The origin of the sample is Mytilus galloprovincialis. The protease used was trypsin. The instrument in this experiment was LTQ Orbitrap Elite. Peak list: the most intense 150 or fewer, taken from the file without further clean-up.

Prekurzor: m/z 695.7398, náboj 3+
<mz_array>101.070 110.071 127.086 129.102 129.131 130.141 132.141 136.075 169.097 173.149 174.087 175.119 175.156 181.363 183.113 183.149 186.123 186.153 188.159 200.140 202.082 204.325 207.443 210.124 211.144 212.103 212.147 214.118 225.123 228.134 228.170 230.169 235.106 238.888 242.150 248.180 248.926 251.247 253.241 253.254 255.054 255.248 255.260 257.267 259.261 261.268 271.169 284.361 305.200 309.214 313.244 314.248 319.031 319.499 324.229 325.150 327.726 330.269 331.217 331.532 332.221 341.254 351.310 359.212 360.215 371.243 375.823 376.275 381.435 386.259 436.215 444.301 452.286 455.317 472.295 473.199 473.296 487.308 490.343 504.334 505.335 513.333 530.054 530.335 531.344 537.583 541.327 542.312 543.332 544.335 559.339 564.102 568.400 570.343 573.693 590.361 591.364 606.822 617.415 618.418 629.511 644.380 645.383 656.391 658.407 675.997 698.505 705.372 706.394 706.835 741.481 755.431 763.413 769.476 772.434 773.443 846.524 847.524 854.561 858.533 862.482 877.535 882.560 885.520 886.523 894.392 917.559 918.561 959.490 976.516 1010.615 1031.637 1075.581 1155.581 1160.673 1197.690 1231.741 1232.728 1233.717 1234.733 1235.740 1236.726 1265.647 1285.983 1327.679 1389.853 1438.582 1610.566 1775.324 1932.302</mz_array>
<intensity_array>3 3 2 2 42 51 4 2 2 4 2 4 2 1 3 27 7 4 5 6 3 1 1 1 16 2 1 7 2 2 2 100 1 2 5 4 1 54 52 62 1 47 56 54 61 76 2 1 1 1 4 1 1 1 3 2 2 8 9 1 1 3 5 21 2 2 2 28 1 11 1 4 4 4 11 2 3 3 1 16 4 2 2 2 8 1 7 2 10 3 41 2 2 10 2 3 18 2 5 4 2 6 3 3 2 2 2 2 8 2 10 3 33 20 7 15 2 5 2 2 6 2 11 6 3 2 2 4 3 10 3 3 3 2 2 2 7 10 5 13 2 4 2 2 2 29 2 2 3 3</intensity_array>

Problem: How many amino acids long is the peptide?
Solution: Its length is 15 residues.

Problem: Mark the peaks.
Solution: 376.275 (y(1) +K(tmt)), 504.334 (y(2) +Q), 591.364 (y(3) +S), 706.394 (y(4) +D), 763.413 (y(5) +G), 862.482 (y(6) +V), 976.516 (y(7) +N), 202.082 (b(2) +NS), 559.339 (b(3) +K(tmt)), 656.391 (b(4) +P), 769.476 (b(5) +I), 882.560 (b(6) +I), 1010.615 (b(7) +Q), 487.308 (y(2)-NH3), 959.490 (y(7)-NH3), 755.431 (y(12)-NH3²⁺), 541.327 (b(3)-H2O), 542.312 (b(3)-NH3), 271.169 (b(3)-H2O²⁺), 174.087 (a(2)), 531.344 (a(3)), 741.481 (a(5)), 854.561 (a(6)), 101.070 (imm(Q)), 230.169 (tag ion), 129.131 (tag reporter), 130.141 (tag reporter), 505.335 (y(2) 13C)

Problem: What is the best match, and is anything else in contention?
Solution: NSK(tmt)PIIQVNVGDSQK(tmt) (0.99)

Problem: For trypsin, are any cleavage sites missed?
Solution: Missed cleavages: none.

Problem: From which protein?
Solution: Endoplasmic reticulum chaperone BIP (MGAL_10B043700, A0A8B6DZ82), residues 174 to 188; number of other genes with the same peptide: 1.